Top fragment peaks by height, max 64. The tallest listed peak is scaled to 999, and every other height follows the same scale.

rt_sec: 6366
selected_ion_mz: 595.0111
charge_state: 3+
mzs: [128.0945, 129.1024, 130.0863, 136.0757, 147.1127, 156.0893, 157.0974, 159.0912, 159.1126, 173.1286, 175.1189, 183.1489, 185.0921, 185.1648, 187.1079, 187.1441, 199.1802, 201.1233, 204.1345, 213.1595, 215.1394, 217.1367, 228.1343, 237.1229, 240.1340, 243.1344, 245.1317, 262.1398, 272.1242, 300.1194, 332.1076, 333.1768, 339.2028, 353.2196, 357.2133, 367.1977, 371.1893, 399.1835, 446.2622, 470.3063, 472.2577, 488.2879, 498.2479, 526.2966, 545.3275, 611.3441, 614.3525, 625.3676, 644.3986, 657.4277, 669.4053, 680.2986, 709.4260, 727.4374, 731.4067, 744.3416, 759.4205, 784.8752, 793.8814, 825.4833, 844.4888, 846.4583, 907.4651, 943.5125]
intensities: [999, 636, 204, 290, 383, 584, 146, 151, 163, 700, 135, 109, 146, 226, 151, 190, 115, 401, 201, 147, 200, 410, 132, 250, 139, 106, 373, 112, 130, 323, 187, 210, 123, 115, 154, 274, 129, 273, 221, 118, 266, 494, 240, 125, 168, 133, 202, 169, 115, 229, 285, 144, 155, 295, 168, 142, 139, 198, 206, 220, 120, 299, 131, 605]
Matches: {"EKGVSLLLPSDVVIADK": "98%"}
Mods: none
Chemical formula: C80H139N19O26
Calculated monoisotopic mass: 1782.0139 Da
Share of listed intensity explained: 31%
Bond coverage: 11 of 16
Marked peaks: {"147.1127": "y1", "262.1398": "y2", "333.1768": "y3", "446.2622": "y4", "545.3275": "y5", "644.3986": "y6", "759.4205": "y7", "846.4583": "y8", "943.5125": "y9", "472.2577": "y9++", "614.3525": "b6", "727.4374": "b7", "129.1024": "y1-H2O", "130.0863": "y1-NH3", "240.1340": "b2-H2O", "709.4260": "b7-H2O", "611.3441": "b12-NH3++", "300.1194": "int(PSD)", "357.2133": "int(GVSL)"}

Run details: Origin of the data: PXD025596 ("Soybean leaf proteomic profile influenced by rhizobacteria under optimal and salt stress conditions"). Sampled organism(s): Glycine max. Conditions of this sample: material: leaf; setting: growth chamber, vermiculite; time: 28 days after planting. Proteolytic enzyme: trypsin. Note that the instrument was Q Exactive HF.